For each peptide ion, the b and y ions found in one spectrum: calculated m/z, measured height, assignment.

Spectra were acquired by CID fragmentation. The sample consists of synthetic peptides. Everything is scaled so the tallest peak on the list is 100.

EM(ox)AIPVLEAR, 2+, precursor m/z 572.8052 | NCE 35
246.1561 2 y2
277.0853 1 b2
342.7056 2 y6^2
348.1224 2 b3
375.1987 3 y3
461.2065 8 b4
488.2827 3 y4
684.4039 100 y6
797.4880 2 y7
868.5251 5 y8

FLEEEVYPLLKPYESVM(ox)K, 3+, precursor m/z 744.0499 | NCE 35
261.1598 7 b2
390.2024 4 b3
435.2073 1 y7^2
480.2487 2 y4
499.2548 3 y8^2
519.2449 3 b4
555.7968 1 y9^2
609.2913 2 y5
612.3389 1 y10^2
648.2875 4 b5
660.8652 22 y11^2
729.8976 2 b12^2
772.3546 2 y6
791.9311 20 y13^2
856.4524 28 y14^2
869.4073 10 y7
910.4193 4 b7
920.9737 35 y15^2
985.4950 100 y16^2
997.5023 2 y8
1042.0370 2 y17^2
1042.5184 4 b17^2
1120.5562 6 b9
1233.6401 3 b10

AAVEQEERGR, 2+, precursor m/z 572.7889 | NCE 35
175.1190 12 y1
232.1404 24 y2
242.1499 9 b3
323.6670 2 y5^2
371.1925 37 b4
388.2415 100 y3
452.2176 17 y7^2
457.2223 10 b8^2
485.7331 7 b9^2
499.2511 21 b5
501.7518 31 y8^2
517.2841 30 y4
537.2703 31 y9^2
628.2937 13 b6
646.3267 6 y5
757.3363 48 b7
774.3853 7 y6
903.4279 6 y7
913.4374 14 b8
970.4589 19 b9
1002.4963 1 y8

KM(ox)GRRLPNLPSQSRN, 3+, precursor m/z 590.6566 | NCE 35
289.1619 5 y2
376.1939 15 y3
485.2742 3 b8^2
489.2602 9 b4
504.2525 4 y4
506.7621 2 y9^2
541.8162 14 b9^2
563.3042 6 y10^2
633.8586 3 b11^2
641.3547 15 y11^2
697.8879 13 b12^2
741.4039 16 b13^2
747.9160 4 y13^2
819.4545 100 b14^2
821.4337 6 y14^2

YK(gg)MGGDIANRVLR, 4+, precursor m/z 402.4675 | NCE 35
136.0744 5 Imm-Y
175.1190 1 y1
203.6079 3 b2^2
243.4890 2 y6^3
269.1281 4 b3^2
272.1899 1 y4^2
281.1837 11 y7^3
288.2030 4 y2
297.6389 1 b4^2
319.5261 4 y8^3
326.1496 3 b5^2
329.2114 10 y5^2
338.5332 1 y9^3
357.5403 3 y10^3
364.7299 100 y6^2
383.6631 18 b6^2
387.2714 2 y3
406.2085 6 b2
407.5329 2 b10^3
421.2720 24 y7^2
440.2051 6 b7^2
475.7237 2 b8^2
478.7854 17 y8^2
481.9331 13 y12^3
507.2962 14 y9^2
535.8069 86 y10^2
594.2704 2 b4
601.3271 13 y11^2
651.2919 2 b5
766.3188 10 b6

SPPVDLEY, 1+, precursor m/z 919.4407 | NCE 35
381.2133 7 b4
496.2402 16 b5
609.3243 38 b6
735.3560 24 y6
738.3668 100 b7
832.4087 6 y7